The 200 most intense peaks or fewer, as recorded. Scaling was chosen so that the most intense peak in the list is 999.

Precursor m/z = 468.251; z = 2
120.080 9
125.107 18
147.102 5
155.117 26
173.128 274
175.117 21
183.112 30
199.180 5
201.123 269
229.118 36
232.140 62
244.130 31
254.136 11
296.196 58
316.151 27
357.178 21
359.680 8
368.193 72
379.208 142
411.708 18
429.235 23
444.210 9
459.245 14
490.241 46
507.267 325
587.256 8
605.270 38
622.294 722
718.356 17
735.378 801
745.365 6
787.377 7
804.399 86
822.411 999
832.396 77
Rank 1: LSLDQFGR
Estimated probability: 99%
Lower-ranked matches: none close
Calculated mass: 934.4872 Da | Cleavages seen: 7 of 7 | Neutral mass: 934.487 Da | Residues the ladder does not order: none
Annotation:
- y1, 175.117
- y2, 232.140
- y3, 379.208
- y4, 507.267
- y4++, 254.136
- y5, 622.294
- y6, 735.378
- y6++, 368.193
- y7, 822.411
- y7++, 411.708
- b2, 201.123
- b4, 429.235
- y4-NH3, 490.241
- y5-NH3, 605.270
- y6-NH3, 718.356
- y6-NH3++, 359.680
- y7-H2O, 804.399
- b2-H2O, 183.112
- b3-H2O, 296.196
- a2, 173.128
- parent-H2O++, 459.245
- int LD, 229.118
- int SLD, 316.151
- int LDQ, 357.178
- int SLDQ, 444.210
- F immonium, 120.080

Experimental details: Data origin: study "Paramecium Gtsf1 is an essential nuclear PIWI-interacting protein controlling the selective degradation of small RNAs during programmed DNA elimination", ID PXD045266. Species sampled: Paramecium triaurelia. Recorded for this sample: strain: 51; material: whole cells; time: about 1.5 h before onset of autogamy; extract: anti-FLAG immunoprecipitation. Protease: trypsin. Instrument | LTQ Orbitrap Elite.